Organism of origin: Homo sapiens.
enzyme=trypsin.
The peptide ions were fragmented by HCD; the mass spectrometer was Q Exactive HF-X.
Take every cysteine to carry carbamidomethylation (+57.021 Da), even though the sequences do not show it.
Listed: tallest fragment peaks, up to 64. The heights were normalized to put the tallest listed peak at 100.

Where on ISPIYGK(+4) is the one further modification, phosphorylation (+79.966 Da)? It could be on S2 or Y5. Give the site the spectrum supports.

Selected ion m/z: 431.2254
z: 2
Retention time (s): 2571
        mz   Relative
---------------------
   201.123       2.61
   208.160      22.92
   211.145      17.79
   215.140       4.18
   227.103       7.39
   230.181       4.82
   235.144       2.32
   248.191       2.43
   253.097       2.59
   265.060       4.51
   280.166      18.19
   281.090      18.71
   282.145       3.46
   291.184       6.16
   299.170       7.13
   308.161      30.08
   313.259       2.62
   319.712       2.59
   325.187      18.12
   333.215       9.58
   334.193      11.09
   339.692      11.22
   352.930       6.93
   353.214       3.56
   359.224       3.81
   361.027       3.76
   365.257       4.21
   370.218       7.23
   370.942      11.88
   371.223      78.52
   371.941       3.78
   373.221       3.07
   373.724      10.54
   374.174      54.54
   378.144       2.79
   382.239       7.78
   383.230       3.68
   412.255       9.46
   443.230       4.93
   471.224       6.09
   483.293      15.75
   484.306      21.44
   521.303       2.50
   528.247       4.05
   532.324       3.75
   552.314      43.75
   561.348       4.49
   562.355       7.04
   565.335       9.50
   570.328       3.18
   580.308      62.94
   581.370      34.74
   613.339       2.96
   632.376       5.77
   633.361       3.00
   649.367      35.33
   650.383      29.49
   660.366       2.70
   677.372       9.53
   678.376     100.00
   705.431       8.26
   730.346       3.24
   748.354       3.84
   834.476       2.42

The modification sits at S2, so the peptide is IS(ph)PIYGK(+4). Take b2 at 281.090, y3 at 371.223 and y4 at 484.306: this evidence fits S2 and not Y5.

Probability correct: 99%
Assignments:
- y2, 208.160
- a2, 253.097
- b3-H3PO4, 280.166
- b2, 281.090
- y5 2+, 291.184
- y3-H2O, 353.214
- y3, 371.223
- b3, 378.144
- p-H3PO4 2+, 382.239
- y4, 484.306
- b6-H3PO4, 613.339
- y6-H3PO4, 650.383
- y6-H2O, 730.346
- y6, 748.354